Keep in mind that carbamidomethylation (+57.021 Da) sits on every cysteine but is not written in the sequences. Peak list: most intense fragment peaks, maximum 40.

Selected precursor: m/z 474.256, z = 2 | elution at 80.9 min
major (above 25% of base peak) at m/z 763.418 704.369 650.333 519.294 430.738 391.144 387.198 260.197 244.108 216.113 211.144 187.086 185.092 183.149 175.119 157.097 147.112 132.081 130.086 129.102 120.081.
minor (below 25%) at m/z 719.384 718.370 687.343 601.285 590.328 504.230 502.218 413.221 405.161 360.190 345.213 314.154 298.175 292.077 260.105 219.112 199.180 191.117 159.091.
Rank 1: SPLMCVLK [99%]
Modified residues: only the fixed ones; Formula: C41H74N10O11S2; Intensity explained: 64%; Backbone bonds with an ion: 6 of 7; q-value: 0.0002; Source protein: Sphingomyelin phosphodiesterase 2 (SMPD2, O60906); Location: 300-307; Observed mass: 946.497 Da
Ions assigned: 129.102: y1-H2O, 130.086: y1-NH3, 147.112: y1, 157.097: a2, 183.149: internal PL-CO, 185.092: b2, 211.144: internal PL, 260.105: internal CV, 260.197: y2, 292.077: internal MC, 298.175: b3, 391.144: internal MCV, 405.161: internal LMC, 430.738: y7++, 504.230: internal LMCV, 519.294: y4, 601.285: internal PLMCV, 650.333: y5, 763.418: y6

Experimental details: The sample material stems from Homo sapiens. Sample conditions: strain: HEK 293 Jump In T-REx; material: cells; genotype: overexpression of strep-HA-tagged SLC15A3; treatment: doxycycline induction; dose: 1 µg/mL doxycycline; time: 24 h induction; medium: high-glucose DMEM with 10% FBS; extract: StrepTactin affinity purification. Proteins were subjected to digestion with trypsin. Precursors were fragmented using HCD; instrument: Q Exactive.